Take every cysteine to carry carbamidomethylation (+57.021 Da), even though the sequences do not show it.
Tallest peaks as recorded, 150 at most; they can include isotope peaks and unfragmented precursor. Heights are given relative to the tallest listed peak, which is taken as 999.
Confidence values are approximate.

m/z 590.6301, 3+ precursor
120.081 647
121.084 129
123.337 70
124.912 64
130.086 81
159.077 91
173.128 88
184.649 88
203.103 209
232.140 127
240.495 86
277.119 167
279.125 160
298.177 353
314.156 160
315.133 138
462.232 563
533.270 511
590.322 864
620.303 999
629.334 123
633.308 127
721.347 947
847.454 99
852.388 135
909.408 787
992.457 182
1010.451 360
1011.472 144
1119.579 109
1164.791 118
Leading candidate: TTLMSIITGMTSATEGR (prob. 99%)
PTMs: none; Chemical formula: C72H128N20O27S2; Calculated mass: 1768.8699 Da; Error: -0.8 ppm; Explained intensity: 62%; From protein: Retinal-specific ATP-binding cassette transporter-like isoform X1 (LOC113505221, A0A7E5WS46); Taxon: Trichoplusia ni; Order not fixed by the main ion series: L3-I7, T14-E15, G16-R17
Assigned peaks: 620.303: y6 | 721.347: y7 | 909.408: y9 | 462.232: y4 | 533.270: y5 | 1010.451: y10 | 298.177: b3-H2O | 203.103: b2 | 992.457: y10-H2O | 852.388: y8 | 232.140: y2 | 629.334: b6-H2O | 159.077: internal TG

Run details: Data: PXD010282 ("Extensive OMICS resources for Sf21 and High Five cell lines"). Species in the dataset: Spodoptera frugiperda and Trichoplusia ni. Sample details: strain: High Five; material: cells; extract: tryptic peptides, high pH reversed-phase prefractionated; method: MaxQuant Andromeda peak list, HCD FTMS. Peptides were generated by digestion with trypsin. Where isotope peaks gave a fragment's charge, it was converted to its singly charged m/z.